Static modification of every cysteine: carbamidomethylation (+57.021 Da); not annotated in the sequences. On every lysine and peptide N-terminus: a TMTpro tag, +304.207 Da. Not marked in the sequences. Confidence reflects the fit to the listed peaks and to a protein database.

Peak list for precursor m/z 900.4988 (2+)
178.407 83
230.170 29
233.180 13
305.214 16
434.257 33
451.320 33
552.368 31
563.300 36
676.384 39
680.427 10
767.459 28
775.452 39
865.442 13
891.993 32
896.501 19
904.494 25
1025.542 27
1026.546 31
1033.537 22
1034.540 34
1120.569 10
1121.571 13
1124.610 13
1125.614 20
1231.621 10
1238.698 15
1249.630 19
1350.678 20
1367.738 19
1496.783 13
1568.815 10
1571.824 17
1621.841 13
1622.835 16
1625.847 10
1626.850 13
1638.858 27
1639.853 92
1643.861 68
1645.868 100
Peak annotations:
m/z 451.320: y1 +K
m/z 552.368: y2 +T
m/z 680.427: y3 +Q
m/z 767.459: y4 +S
m/z 896.501: y5 +E
m/z 1025.542: y6 +E
m/z 1124.610: y7 +V
m/z 434.257: b1 +E
m/z 563.300: b2 +E
m/z 676.384: b3 +L
m/z 775.452: b4 +V
m/z 904.494: b5 +E
m/z 1033.537: b6 +E
m/z 1120.569: b7 +S
m/z 305.214: tag ion
m/z 1026.546: y6 M+1
m/z 1121.571: b7 M+1
Assignment: EELVEESQTK
Posterior probability: 99%
Lower-ranked matches: none found
Chemical formula: C65[13C]14H132N14[15N]4O28 | Precursor error: +1.2 ppm | Matched intensity: 38% | Bond coverage: 9 of 9 | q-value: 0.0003 | Taxon: Homo sapiens | Order not fixed by the main ion series: none

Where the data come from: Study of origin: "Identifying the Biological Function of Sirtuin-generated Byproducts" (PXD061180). The biological source of the sample is Homo sapiens. Conditions of this sample: strain: HCT116; material: cell lysate; extract: soluble fraction after 48-58 °C heat gradient; multiplexed treatments: water control, O-acetyl-ADP-ribose, ADP-ribose, nicotinamide, NAD, AMP (1 mM each). Cleaved with trypsin. Fragmentation: HCD; instrument: Orbitrap Fusion Lumos.